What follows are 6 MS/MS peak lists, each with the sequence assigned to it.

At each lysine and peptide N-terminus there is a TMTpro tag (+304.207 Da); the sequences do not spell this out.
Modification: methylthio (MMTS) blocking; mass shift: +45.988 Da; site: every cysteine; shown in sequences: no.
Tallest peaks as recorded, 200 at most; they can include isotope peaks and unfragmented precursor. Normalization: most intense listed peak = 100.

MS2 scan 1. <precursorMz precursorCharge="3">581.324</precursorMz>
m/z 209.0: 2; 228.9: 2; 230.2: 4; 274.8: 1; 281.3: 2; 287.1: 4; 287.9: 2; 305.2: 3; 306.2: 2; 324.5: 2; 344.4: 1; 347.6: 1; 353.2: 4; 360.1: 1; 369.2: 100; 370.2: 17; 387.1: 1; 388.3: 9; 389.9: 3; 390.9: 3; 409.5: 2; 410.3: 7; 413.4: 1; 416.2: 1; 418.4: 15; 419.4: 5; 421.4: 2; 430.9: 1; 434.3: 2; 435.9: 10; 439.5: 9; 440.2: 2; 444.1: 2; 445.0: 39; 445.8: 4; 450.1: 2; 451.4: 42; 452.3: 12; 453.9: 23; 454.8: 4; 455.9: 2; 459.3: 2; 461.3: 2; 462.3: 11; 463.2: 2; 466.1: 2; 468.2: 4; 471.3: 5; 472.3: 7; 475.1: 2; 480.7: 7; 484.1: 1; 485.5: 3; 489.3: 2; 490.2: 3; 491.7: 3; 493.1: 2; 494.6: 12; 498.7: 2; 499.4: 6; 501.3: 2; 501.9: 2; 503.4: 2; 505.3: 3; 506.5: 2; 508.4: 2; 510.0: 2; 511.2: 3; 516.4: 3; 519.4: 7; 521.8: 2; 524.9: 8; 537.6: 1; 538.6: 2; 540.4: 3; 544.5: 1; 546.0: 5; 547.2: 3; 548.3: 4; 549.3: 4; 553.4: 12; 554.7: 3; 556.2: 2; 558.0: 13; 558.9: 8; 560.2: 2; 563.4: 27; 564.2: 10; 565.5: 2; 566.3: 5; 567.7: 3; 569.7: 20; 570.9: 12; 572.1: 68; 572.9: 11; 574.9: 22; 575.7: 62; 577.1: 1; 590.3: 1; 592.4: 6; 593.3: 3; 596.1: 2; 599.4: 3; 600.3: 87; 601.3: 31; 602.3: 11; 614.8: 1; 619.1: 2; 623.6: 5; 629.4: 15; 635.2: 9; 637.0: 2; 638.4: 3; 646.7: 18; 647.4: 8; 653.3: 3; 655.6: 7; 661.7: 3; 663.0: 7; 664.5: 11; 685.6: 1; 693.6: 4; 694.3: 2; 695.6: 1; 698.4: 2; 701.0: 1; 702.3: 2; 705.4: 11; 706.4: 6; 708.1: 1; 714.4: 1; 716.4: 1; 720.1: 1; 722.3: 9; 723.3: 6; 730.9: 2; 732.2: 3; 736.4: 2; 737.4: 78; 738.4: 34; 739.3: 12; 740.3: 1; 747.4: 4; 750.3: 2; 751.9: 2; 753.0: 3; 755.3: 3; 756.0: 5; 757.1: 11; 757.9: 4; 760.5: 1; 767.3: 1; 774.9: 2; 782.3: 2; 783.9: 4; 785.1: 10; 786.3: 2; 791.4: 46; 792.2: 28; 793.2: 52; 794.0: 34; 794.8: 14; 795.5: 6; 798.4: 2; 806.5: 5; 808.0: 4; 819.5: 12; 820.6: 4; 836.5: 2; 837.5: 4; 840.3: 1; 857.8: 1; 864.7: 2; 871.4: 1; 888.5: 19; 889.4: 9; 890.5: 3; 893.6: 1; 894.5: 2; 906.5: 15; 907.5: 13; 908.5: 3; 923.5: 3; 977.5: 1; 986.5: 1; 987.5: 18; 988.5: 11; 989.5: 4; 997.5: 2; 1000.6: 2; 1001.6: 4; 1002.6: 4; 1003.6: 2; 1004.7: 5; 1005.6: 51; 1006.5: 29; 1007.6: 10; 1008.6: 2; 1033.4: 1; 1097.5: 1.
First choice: ISSLNSVHCK, probability 99%
Fragment matches:
mz,ion
369.2,y3^2
600.3,y2
737.4,y3
572.1,b8^2
1005.6,b7
451.4,y1
445.0,b6-H2O^2
738.4,y3 iso1
601.3,y2 iso1
1006.5,b7 iso1
453.9,b6^2
888.5,b6-H2O
646.7,b9^2
418.4,b1
906.5,b6
452.3,y1 iso1
819.5,b5
462.3,y5^2
705.4,b4
889.4,b6-H2O iso1
706.4,b4 iso1
592.4,b3
419.4,b1 iso1
820.6,b5 iso1
923.5,y5
505.3,b2
593.3,b3 iso1
836.5,y4

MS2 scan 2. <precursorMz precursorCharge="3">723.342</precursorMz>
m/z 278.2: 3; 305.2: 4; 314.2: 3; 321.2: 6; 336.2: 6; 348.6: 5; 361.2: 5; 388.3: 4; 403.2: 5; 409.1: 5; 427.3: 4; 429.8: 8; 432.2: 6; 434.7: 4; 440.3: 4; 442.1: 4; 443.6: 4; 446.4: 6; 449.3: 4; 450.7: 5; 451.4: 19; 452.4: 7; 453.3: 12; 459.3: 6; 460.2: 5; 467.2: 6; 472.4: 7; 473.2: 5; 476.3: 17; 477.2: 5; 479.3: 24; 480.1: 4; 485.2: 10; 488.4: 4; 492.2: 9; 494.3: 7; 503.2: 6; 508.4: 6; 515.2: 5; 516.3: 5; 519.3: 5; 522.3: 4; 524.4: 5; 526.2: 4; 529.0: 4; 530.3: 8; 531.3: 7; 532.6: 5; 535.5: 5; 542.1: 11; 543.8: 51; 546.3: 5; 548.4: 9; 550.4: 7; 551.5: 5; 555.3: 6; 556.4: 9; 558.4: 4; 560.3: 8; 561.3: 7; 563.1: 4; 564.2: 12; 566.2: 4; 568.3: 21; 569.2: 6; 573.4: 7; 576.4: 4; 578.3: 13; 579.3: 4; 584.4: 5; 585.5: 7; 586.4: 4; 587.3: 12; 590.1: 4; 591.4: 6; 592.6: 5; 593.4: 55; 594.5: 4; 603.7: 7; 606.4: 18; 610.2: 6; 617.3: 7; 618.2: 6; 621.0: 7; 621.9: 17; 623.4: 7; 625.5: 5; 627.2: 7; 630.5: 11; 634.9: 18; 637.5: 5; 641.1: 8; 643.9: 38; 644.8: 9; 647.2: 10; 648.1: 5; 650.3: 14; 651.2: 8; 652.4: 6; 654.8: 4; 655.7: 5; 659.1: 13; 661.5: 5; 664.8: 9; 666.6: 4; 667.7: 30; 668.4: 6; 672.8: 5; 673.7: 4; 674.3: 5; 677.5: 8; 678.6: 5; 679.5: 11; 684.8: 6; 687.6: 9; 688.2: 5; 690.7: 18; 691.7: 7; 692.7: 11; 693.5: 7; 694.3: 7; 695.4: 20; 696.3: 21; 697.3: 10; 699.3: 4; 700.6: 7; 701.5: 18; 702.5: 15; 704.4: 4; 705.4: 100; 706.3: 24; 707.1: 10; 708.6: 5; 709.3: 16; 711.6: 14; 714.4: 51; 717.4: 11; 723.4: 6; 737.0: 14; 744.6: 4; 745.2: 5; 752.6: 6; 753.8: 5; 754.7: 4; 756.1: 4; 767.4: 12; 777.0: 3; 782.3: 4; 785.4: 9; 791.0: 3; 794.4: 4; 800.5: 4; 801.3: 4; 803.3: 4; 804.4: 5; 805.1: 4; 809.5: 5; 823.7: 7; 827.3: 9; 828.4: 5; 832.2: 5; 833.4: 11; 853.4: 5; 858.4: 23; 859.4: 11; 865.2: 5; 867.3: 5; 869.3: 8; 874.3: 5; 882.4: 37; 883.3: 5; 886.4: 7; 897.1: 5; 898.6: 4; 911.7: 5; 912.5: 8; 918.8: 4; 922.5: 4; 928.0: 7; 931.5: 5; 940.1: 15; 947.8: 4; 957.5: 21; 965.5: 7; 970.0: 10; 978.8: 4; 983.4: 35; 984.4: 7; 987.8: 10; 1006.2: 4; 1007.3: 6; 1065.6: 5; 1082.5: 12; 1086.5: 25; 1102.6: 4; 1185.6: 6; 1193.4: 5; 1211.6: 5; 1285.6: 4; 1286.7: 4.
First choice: FNEYVEVTDAQDYDR, probability 99%
Fragment matches:
mz,ion
593.4,b7^2
543.8,b6^2
643.9,b8^2
882.4,y7
983.4,y8
1086.5,b6
858.4,b4 or b12^2
696.3,y5
568.3,y4
957.5,b5
695.4,b3
634.9,b8-H2O^2
606.4,y10^2
701.5,b9^2
940.1,b13^2
737.0,b10^2
453.3,y3
767.4,y6
1082.5,y9
542.1,y9^2
717.4,parent-H2O^3
697.3,y5 iso1
548.4,b2-H2O
492.2,y8^2
984.4,y8 iso1
569.2,y4 iso1
1185.6,b7
883.3,y7 iso1
1211.6,y10

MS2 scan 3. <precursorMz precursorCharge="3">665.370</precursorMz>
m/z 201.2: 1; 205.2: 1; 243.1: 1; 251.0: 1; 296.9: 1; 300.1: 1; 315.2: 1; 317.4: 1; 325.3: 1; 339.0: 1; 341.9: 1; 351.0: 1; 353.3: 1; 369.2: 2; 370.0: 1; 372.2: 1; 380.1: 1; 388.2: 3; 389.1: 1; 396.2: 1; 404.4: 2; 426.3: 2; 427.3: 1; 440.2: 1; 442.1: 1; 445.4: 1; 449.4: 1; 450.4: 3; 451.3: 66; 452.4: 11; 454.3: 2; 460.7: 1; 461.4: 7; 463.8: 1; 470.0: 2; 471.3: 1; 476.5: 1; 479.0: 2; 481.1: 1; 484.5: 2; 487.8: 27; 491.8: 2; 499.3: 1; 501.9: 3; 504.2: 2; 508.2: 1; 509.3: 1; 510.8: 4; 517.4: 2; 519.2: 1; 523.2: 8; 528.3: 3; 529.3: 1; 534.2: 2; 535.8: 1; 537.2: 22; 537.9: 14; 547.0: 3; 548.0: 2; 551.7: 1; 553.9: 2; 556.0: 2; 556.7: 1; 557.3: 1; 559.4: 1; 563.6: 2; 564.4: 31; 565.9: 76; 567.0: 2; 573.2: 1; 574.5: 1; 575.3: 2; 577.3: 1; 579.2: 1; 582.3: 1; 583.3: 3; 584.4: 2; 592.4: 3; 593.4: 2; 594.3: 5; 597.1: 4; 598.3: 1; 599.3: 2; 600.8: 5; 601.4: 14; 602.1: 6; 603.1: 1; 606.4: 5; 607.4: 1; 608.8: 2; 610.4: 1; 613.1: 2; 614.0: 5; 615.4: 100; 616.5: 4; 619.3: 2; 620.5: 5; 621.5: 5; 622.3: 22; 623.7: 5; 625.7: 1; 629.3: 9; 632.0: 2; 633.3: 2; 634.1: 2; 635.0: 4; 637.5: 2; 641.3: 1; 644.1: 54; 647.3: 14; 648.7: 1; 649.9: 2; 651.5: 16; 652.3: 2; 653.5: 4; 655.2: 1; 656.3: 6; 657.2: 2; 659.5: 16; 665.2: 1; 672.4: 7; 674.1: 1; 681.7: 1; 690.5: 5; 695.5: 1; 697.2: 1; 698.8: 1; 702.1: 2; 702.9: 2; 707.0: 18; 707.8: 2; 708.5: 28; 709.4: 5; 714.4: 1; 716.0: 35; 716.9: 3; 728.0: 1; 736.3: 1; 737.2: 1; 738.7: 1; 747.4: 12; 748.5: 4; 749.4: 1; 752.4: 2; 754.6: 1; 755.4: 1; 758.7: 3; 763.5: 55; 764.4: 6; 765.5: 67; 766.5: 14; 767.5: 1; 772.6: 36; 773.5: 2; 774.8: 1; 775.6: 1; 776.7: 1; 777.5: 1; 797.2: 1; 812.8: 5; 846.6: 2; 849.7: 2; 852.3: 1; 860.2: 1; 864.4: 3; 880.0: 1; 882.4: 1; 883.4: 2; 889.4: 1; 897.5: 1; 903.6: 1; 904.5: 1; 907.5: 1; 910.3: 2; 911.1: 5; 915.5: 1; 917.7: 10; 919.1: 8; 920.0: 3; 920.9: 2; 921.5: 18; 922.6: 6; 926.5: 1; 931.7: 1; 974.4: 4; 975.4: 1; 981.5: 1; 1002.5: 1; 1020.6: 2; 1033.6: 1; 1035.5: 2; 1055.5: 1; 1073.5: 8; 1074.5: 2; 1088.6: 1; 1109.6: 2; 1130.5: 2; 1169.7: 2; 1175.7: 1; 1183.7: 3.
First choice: HSSWGDVGVGGSLK, probability 99%
Fragment matches:
mz,ion
615.4,b9^2
565.9,b8^2
765.5,y5
451.3,y1
763.5,b13-H2O^2
644.1,b10^2
772.6,b13^2
716.0,b12^2
564.4,y2
708.5,y4
487.8,b6^2
537.2,b7^2
707.0,b12-H2O^2
921.5,y7
659.5,parent-H2O^3
651.5,y3
766.5,y5 iso1
747.4,y5-H2O
452.4,y1 iso1
1073.5,b7
672.4,b11^2
461.4,y7^2
922.6,y7 iso1
709.4,y4 iso1
974.4,b6
510.8,y8^2
597.1,y10^2
1130.5,b8
1020.6,y8
652.3,y3 iso1
1074.5,b7 iso1
975.4,b6 iso1

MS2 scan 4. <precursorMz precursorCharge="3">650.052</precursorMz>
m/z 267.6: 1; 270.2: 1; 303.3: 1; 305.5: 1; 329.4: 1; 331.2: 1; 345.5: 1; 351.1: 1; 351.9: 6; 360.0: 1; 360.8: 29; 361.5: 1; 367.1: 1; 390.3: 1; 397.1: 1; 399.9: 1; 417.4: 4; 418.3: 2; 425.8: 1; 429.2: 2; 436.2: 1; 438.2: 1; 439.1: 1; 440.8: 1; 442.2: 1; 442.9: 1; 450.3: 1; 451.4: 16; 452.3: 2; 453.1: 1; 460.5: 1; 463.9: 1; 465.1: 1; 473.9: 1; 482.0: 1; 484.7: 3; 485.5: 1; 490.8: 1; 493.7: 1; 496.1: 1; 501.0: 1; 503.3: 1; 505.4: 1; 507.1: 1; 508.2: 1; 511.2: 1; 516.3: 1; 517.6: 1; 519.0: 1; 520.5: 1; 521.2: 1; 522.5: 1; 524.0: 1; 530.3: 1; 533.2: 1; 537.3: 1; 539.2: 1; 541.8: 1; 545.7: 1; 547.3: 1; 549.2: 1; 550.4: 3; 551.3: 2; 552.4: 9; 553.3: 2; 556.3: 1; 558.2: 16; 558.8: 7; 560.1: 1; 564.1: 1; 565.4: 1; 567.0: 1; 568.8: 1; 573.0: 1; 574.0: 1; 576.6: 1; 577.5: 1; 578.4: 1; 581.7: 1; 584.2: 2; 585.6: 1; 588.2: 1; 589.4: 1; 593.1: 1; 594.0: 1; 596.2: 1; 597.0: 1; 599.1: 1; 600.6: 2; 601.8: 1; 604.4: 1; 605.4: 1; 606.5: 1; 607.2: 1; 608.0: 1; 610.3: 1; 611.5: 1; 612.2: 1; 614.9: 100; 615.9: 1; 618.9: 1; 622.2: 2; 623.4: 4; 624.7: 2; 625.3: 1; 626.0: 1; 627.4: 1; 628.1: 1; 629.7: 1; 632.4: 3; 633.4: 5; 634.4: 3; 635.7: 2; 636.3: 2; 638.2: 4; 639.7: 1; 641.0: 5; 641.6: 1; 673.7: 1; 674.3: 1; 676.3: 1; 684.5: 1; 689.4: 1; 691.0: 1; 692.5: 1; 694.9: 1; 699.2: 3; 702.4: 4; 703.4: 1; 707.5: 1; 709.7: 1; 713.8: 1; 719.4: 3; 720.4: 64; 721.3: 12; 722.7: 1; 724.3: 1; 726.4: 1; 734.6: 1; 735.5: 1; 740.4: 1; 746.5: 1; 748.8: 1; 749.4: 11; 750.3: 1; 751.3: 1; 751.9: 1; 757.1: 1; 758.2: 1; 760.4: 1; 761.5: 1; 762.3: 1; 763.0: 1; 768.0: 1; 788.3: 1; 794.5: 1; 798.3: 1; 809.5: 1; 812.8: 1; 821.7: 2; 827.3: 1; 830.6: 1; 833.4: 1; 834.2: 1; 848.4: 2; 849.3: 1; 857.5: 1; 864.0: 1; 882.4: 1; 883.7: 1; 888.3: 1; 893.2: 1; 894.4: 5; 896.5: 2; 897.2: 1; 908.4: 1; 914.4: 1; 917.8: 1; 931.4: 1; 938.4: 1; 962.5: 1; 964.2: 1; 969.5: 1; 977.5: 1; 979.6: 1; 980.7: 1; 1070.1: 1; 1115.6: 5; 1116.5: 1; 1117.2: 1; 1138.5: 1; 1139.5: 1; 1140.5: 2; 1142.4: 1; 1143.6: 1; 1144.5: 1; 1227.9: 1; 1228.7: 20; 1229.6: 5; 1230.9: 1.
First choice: TVTTGGFFIPATK, probability 99%
Fragment matches:
mz,ion
614.9,b9^2
720.4,y4
360.8,y4^2
1228.7,b9
558.2,b8^2
451.4,y1
721.3,y4 iso1
749.4,b12^2
552.4,y2
1115.6,b8
1229.6,b9 iso1
417.4,y5^2
702.4,y4-H2O
623.4,y3
484.7,b7^2
699.2,b11^2
452.3,y1 iso1
553.3,y2 iso1
1116.5,b8 iso1
703.4,y4-H2O iso1

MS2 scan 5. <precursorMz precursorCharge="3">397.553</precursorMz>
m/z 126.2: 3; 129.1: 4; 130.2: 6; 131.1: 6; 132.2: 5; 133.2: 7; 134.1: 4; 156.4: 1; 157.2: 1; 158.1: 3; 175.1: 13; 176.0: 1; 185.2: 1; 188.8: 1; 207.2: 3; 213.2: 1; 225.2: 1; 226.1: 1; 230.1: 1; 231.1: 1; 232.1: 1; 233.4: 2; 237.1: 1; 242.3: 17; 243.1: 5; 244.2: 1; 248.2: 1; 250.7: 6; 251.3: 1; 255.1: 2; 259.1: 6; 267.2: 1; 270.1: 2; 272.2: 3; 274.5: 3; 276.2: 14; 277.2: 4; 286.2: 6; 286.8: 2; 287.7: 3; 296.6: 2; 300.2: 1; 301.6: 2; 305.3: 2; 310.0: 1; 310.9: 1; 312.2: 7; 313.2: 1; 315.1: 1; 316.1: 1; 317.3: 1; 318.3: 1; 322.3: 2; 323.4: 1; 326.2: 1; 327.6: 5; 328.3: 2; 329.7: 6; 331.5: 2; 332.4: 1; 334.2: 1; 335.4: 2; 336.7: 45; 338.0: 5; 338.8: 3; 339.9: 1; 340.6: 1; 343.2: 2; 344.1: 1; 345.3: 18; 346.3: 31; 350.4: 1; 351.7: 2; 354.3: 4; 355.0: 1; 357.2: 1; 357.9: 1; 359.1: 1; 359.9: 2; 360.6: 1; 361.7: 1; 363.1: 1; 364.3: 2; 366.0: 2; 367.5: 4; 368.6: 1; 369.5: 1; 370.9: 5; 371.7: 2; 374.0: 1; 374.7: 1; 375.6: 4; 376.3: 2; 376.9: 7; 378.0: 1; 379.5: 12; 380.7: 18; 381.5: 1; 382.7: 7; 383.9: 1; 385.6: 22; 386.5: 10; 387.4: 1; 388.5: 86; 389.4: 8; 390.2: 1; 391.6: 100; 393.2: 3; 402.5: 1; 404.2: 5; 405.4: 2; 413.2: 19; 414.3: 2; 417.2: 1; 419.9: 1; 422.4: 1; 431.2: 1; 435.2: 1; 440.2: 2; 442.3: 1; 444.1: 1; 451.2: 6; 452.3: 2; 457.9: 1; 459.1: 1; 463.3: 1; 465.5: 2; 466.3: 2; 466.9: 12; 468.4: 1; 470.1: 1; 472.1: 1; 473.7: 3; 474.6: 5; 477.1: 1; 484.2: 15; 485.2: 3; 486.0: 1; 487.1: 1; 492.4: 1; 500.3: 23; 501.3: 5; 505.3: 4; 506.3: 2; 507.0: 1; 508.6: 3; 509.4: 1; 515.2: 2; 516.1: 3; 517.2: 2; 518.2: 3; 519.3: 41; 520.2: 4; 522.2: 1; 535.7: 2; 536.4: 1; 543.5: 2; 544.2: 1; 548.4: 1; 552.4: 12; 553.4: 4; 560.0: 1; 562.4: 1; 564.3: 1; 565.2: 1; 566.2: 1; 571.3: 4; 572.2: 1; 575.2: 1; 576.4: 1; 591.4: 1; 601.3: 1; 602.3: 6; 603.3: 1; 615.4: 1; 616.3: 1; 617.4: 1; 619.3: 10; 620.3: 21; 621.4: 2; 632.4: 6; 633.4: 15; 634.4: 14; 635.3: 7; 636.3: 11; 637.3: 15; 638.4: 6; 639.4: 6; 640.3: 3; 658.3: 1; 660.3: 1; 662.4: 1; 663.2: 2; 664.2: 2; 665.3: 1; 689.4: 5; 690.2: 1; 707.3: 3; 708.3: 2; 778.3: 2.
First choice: VDTSATHR, probability 99%
Fragment matches:
mz,ion
391.6,parent-H2O^3
336.7,y6^2
519.3,b2
385.6,y7-NH3^2 or y7-H2O^2
620.3,b3
413.2,y3
380.7,b5-H2O^2
345.3,b4-H2O^2
484.2,y4
175.1,y1
312.2,y2
602.3,b3-H2O
404.2,b1
571.3,y5
520.2,b2 iso1
707.3,b4
485.2,y4 iso1
414.3,y3 iso1
621.4,b3 iso1
708.3,b4 iso1
572.2,y5 iso1
603.3,b3-H2O iso1

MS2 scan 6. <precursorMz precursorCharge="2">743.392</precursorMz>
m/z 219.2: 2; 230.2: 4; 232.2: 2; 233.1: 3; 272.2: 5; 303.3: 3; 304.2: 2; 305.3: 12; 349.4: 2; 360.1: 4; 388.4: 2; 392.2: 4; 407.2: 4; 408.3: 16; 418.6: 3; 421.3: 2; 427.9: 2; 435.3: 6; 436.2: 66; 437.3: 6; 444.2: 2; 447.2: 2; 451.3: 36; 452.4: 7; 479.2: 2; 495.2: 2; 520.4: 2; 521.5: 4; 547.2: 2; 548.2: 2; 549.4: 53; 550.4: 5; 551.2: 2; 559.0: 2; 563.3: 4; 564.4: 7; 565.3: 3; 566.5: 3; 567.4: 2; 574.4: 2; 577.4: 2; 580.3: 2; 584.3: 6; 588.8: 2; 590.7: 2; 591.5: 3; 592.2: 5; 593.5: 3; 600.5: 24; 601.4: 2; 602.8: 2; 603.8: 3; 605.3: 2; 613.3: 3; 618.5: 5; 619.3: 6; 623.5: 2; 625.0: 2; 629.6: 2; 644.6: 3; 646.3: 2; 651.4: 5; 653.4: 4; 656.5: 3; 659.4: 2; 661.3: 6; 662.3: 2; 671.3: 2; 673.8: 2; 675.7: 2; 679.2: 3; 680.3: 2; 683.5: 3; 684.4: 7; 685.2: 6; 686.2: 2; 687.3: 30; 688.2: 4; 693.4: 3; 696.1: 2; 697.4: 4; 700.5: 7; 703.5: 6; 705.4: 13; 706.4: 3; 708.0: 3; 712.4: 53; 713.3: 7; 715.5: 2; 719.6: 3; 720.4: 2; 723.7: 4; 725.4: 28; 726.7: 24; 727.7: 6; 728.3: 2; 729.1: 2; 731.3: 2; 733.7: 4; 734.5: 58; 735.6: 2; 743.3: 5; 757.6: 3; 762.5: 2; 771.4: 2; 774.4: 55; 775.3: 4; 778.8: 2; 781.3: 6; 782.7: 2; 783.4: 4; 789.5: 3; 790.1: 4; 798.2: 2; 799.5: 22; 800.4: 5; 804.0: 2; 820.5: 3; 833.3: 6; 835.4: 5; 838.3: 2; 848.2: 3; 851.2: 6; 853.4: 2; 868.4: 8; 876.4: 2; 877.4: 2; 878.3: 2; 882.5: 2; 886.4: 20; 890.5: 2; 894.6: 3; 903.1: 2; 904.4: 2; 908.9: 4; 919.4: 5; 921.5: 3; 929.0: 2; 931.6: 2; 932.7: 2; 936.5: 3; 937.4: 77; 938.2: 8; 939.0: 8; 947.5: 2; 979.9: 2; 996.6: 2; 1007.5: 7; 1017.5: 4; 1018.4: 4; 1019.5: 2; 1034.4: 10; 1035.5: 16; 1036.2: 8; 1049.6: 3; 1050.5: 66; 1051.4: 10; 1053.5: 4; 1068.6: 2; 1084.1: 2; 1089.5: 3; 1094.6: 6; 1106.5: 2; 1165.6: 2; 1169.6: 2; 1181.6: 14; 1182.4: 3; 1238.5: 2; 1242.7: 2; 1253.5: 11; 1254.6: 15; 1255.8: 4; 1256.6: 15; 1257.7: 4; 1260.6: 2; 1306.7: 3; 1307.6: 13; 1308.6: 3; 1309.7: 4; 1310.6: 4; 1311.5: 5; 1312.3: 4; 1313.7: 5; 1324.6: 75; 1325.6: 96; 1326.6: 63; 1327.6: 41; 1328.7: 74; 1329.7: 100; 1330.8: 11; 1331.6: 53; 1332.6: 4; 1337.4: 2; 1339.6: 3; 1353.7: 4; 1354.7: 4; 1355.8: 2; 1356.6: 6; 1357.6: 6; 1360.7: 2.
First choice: MLYSSCK, probability 99%
Fragment matches:
mz,ion
937.4,y5
436.2,b1
1050.5,y6
734.5,parent-H2O^2
774.4,y4
712.4,b3
549.4,b2
451.3,y1
687.3,y3
600.5,y2
799.5,b4
886.4,b5
408.3,a1
1035.5,b6
1051.4,y6 iso1
868.4,b5-H2O
713.3,b3 iso1
452.4,y1 iso1
684.4,a3
437.3,b1 iso1
800.4,b4 iso1
550.4,b2 iso1
775.3,y4 iso1
1017.5,b6-H2O
688.2,y3 iso1
601.4,y2 iso1

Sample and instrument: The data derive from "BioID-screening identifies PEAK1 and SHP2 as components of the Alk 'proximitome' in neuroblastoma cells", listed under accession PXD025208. Organism: Homo sapiens. The study used BioID proximity labelling to identify proteins near the receptor tyrosine kinase ALK in neuroblastoma cells. Cells expressing inducible ALK-BirA* fusions were stimulated with ALKAL ligands with or without the ALK inhibitor lorlatinib. Biotinylated proteins were pulled down and quantified by TMT multiplexing. The sample: strain: neuroblastoma cell line expressing inducible ALK-BirA*; material: cells; extract: streptavidin pull-down of biotinylated proteins. Proteins were digested with trypsin. The mass spectrometer used was Orbitrap Fusion Lumos, with CID as the fragmentation method. Low-resolution MS/MS; allow 0.5 m/z on fragment masses.